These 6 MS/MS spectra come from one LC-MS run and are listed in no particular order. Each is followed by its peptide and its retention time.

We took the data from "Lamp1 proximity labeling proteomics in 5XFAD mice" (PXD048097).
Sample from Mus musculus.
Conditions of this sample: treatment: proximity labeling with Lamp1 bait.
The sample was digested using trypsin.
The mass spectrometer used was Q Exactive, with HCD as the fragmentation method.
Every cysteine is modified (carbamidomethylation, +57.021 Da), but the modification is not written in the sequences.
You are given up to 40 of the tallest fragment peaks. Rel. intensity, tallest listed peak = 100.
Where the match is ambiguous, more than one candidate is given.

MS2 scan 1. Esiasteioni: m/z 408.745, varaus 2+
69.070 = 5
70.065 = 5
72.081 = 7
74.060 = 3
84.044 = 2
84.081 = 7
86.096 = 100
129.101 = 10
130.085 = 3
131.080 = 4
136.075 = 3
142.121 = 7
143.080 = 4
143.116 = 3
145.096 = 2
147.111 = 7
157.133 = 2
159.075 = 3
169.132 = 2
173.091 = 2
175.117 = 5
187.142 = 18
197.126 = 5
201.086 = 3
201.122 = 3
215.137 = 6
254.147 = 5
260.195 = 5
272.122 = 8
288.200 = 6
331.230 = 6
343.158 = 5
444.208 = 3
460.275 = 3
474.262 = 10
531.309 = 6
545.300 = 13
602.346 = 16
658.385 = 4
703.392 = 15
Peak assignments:
y_1 +K: 147.11
y_2 +L: 260.20
y_3 +A: 331.23
y_4 +E: 460.28
y_5 +A: 531.31
y_6 +A: 602.35
y_7 +T: 703.39
b_2 +IT: 215.14
y_1-H2O: 129.10
y_1-NH3: 130.09
b_2-H2O: 197.13
a_2: 187.14
int. AA: 143.08
int. TA-CO: 145.10
int. TA: 173.09
int. AE: 201.09
int. AAE: 272.12
int. AAEA: 343.16
imm(T): 74.06
imm(E-H2O): 84.04
imm(K-NH3): 84.08
imm(L/I): 86.10
Ranked matches:
  ITAAEALK (99%)
Elution time: 51.6 minutes

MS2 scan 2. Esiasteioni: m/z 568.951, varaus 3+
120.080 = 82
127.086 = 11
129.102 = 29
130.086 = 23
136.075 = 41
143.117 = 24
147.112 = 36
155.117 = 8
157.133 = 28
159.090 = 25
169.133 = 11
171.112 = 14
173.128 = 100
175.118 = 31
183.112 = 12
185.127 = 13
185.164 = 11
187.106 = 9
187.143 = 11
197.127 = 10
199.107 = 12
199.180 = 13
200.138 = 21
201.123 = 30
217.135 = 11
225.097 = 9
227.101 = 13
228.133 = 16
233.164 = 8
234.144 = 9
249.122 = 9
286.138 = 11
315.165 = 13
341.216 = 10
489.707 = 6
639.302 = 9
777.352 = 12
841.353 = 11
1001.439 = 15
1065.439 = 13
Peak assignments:
y_1 +R: 175.12
y_6: 841.35
y_7 2+ +H: 489.71
y_8 +S: 1065.44
y_10 2+ +LV: 639.30
b_2 +SL: 201.12
b_3 +N: 315.17
y_6-CH4SO: 777.35
y_8-CH4SO: 1001.44
b_2-H2O: 183.11
a_2: 173.13
int. LNL: 341.22
imm(F): 120.08
Ranked matches:
  SLNLLVSHFM[+15.9949]ENER (99%)
Elution time: 109.6 minutes

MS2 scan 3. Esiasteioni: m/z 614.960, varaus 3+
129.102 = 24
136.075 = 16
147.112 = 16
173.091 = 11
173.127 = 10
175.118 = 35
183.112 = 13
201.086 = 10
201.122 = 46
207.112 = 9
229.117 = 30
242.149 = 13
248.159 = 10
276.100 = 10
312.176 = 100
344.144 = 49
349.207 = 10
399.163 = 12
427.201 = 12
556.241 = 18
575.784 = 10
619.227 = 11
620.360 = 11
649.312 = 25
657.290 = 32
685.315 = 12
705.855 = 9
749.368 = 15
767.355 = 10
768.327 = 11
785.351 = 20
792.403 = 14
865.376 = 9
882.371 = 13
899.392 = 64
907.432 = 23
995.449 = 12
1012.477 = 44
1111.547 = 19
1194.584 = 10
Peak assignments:
y_1 +R: 175.12
y_2 +H: 312.18
y_3 +D: 427.20
y_4 +E: 556.24
y_5 +T: 657.29
y_6 +Q: 785.35
y_7 +N: 899.39
y_8 +L: 1012.48
y_9 +V: 1111.55
b_2 +ID: 229.12
b_3 +D: 344.14
y_6-NH3: 768.33
y_7-NH3: 882.37
y_8-NH3: 995.45
y_10-CH4SO: 1194.58
y_11-NH3 2+: 685.32
a_2: 201.12
int. LQ: 242.15
int. QM[+15.9949]: 276.10
Ranked matches:
  IDDLQM[+15.9949]VLNQTEDHR (99%)
Likely interfering peptide: EAFSLFDKDGDGTITTK/3 at m/z 615.64, with y_1 147.11, b_2 201.09, y_2 248.16, y_3 349.21, y_6 620.36, y_8 792.40, y_9 907.43
Elution time: 105.4 minutes

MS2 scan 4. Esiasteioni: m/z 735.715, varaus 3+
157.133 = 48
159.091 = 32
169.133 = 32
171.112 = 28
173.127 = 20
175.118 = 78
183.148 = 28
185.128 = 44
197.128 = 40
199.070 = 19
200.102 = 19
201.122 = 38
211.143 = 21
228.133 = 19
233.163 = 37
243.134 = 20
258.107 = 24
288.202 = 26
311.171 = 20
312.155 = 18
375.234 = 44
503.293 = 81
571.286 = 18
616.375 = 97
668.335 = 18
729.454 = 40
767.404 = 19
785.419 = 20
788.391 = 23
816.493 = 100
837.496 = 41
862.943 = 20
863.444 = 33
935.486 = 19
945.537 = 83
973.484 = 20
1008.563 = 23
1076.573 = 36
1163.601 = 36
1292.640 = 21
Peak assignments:
y_1 +R: 175.12
y_2 +I: 288.20
y_3 +S: 375.23
y_4 +Q: 503.29
y_5 +L: 616.38
y_6 +L: 729.45
y_7 +S: 816.49
y_8 +E: 945.54
y_9 +M: 1076.57
y_10 +S: 1163.60
y_11 +E: 1292.64
b_2 +AI: 185.13
b_8: 785.42
b_7-H2O: 668.34
b_8-H2O: 767.40
a_2: 157.13
int. SL-CO: 173.13
int. AQ: 200.10
int. SL: 201.12
int. VQ: 228.13
int. QE: 258.11
Ranked matches:
  AIAQSQSVQESMESLLQSIR (90%)
Elution time: 158.9 minutes

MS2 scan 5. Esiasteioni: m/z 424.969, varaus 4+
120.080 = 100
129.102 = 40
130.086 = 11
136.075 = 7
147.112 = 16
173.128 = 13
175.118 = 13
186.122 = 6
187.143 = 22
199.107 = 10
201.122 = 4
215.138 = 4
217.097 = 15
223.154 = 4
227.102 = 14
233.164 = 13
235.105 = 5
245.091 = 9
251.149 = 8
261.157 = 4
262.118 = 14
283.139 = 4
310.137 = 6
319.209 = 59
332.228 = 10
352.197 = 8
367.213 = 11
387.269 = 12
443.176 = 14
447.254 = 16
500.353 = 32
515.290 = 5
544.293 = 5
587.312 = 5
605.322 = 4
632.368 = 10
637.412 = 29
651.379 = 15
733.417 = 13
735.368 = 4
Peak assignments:
y_1 +K: 147.11
y_3 +GK: 332.23
y_4 +D: 447.25
y_6 +GK: 632.37
y_7 +T: 733.42
y_7 2+: 367.21
y_11 2+: 605.32
b_2 +FN: 262.12
y_1-H2O: 129.10
y_1-NH3: 130.09
b_2-NH3: 245.09
int. PETD: 443.18
imm(F): 120.08
Ranked matches:
  FNPETDFLTGKDGKK (99%)
Elution time: 83.2 minutes

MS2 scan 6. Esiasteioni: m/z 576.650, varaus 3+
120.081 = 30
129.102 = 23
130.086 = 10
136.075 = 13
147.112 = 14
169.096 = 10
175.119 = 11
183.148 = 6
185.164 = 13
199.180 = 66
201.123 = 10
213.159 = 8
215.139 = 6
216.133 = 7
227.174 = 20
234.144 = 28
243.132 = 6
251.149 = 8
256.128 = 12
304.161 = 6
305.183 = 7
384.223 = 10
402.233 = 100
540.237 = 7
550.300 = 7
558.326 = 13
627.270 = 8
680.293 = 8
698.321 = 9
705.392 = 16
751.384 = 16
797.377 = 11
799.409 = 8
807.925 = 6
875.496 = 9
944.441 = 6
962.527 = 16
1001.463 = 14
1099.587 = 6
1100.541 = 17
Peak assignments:
y_1 +K: 147.11
y_2 +S: 234.14
y_3 +A: 305.18
y_4 +P: 402.23
y_6 +GV: 558.33
y_7 +F: 705.39
y_9 +AV: 875.50
y_10 +S: 962.53
y_11 +H: 1099.59
y_11 2+: 550.30
y_15 2+: 751.38
y_16 2+ +L: 807.93
b_2 +IL: 227.17
y_1-H2O: 129.10
y_1-NH3: 130.09
y_2-H2O: 216.13
y_4-H2O: 384.22
y_16-NH3 2+: 799.41
a_2: 199.18
int. PA: 169.10
int. LS: 201.12
int. PAS: 256.13
imm(F): 120.08
Ranked matches:
  ILSDVTHSAVFGVPASK (99%)
Elution time: 100.6 minutes